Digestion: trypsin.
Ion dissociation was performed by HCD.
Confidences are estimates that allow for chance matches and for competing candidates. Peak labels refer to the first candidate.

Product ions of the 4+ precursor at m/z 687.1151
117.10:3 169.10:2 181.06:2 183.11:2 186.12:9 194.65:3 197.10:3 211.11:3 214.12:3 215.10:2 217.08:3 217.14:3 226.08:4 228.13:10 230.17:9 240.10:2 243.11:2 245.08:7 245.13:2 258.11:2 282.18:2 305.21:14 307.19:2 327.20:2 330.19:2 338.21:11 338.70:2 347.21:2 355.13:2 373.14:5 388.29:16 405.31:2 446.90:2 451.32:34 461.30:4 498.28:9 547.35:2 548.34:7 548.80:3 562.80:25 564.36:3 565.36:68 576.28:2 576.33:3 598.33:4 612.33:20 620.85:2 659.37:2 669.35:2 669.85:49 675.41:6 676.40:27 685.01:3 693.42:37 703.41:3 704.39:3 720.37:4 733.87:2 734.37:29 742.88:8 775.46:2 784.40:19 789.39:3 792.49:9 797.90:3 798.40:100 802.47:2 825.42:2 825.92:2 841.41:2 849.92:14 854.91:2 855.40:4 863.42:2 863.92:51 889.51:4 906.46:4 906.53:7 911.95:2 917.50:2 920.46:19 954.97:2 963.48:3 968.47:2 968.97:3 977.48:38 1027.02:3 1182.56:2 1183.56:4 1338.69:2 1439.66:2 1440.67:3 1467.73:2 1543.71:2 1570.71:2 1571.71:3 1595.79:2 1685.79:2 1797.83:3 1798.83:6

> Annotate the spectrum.
451.32 y1; 565.36 y2; 693.42 y3; 347.21 y3++; 792.49 y4; 906.53 y5; 704.39 y9++; 498.28 b6++; 562.80 b7++; 612.33 b8++; 1338.69 b9; 669.85 b9++; 446.90 b9+++; 1467.73 b10; 734.37 b10++; 1595.79 b11; 798.40 b11++; 863.92 b12++; 576.28 b12+++; 920.46 b13++; 977.48 b14++; 1027.02 b15++; 685.01 b15+++; 547.35 y2-H2O; 548.34 y2-NH3; 675.41 y3-H2O; 676.40 y3-NH3; 338.70 y3-NH3++; 775.46 y4-NH3; 889.51 y5-NH3; 197.10 b2-NH3; 789.39 b11-H2O++; 854.91 b12-H2O++; 855.40 b12-NH3++; 911.95 b13-NH3++; 968.47 b14-H2O++; 968.97 b14-NH3++; 186.12 int(NV-CO); 214.12 int(NV); 215.10 int(VD); 217.08 int(DE-CO); 217.14 int(ML-CO); 228.13 int(LN); 240.10 int(EQ-H2O); 243.11 int(QN); 245.08 int(DE); 245.13 int(ML); 258.11 int(EQ); 327.20 int(LNV); 355.13 int(DEQ-H2O); 373.14 int(DEQ); 305.21 whole tag

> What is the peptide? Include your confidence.
GRMSMK[TMTpro]EVDEQMLNVQNK[TMTpro]
Estimated confidence: 99%
Also possible: none

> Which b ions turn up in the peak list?
b6, b7, b8, b9, b10, b11, b12, b13, b14 and b15.